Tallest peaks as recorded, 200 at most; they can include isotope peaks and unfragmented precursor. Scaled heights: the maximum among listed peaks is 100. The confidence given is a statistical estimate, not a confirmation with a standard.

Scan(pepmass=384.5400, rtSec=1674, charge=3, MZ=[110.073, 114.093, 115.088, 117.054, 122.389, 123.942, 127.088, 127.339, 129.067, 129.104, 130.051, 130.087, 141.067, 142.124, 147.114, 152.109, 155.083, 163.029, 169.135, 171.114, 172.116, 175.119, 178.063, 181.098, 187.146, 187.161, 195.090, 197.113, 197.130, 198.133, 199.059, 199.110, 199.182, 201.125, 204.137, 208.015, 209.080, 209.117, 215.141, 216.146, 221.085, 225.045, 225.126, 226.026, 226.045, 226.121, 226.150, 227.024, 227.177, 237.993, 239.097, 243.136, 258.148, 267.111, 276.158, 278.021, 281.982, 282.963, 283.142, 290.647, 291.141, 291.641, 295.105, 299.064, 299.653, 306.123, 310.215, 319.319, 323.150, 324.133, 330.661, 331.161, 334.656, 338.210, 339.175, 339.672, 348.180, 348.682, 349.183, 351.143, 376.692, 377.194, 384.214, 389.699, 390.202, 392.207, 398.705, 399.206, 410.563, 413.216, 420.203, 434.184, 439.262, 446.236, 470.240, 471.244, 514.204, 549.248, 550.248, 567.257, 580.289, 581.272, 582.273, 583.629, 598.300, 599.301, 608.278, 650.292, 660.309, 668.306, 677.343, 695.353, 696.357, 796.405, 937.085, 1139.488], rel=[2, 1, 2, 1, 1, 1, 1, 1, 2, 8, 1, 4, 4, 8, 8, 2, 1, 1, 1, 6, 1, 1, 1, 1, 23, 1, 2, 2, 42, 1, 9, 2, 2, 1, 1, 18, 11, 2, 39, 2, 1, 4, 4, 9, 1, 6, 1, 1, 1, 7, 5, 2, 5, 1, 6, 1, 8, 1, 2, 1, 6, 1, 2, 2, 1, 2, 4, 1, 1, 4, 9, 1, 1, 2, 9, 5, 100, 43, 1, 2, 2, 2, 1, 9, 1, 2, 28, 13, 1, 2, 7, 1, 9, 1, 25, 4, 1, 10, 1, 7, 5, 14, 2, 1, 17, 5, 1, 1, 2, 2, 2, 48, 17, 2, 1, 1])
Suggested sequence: ELITPQGHEK
Probability: 0.90
Elemental formula: C50H82N14O17 | Calculated mass: 1150.5982 Da | Mass error: -0.1 ppm | Cleavages seen: 8 of 9
What each peak is: 110.073 H immonium, 129.104 y_1-H2O, 130.087 y_1-NH3, 147.114 y_1, 171.114 int. TP-CO, 172.116 int. TP-CO isotope, 181.098 int. TP-H2O, 195.090 int. GH, 199.110 int. TP, 199.182 int. LI-CO, 215.141 a_2, 216.146 a_2 isotope, 225.126 b_2-H2O, 226.121 int. PQ, 227.177 int. LI, 243.136 b_2, 258.148 y_2-H2O, 267.111 int. HE, 276.158 y_2, 283.142 int. PQG, 290.647 y_5-H2O^2+, 291.141 y_5-NH3^2+, 291.641 y_5-NH3^2+ isotope, 299.653 y_5^2+, 306.123 int. GHE-H2O, 323.150 int. QGH, 324.133 int. GHE, 338.210 b_3-H2O, 339.175 y_6-H2O^2+, 348.180 y_6^2+, 348.682 y_6^2+ isotope, 349.183 y_6^2+ 2nd isotope, 389.699 y_7-H2O^2+, 390.202 y_7-H2O^2+ isotope, 398.705 y_7^2+, 399.206 y_7^2+ isotope, 413.216 y_3, 420.203 int. PQGH, 439.262 b_4-H2O, 470.240 y_4, 471.244 y_4 isotope, 549.248 int. PQGHE, 550.248 int. PQGHE isotope, 580.289 y_5-H2O, 581.272 y_5-NH3, 582.273 y_5-NH3 isotope, 598.300 y_5, 599.301 y_5 isotope, 677.343 y_6-H2O, 695.353 y_6, 696.357 y_6 isotope, 796.405 y_7

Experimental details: This one is from Homo sapiens. The peptide ions were fragmented by HCD.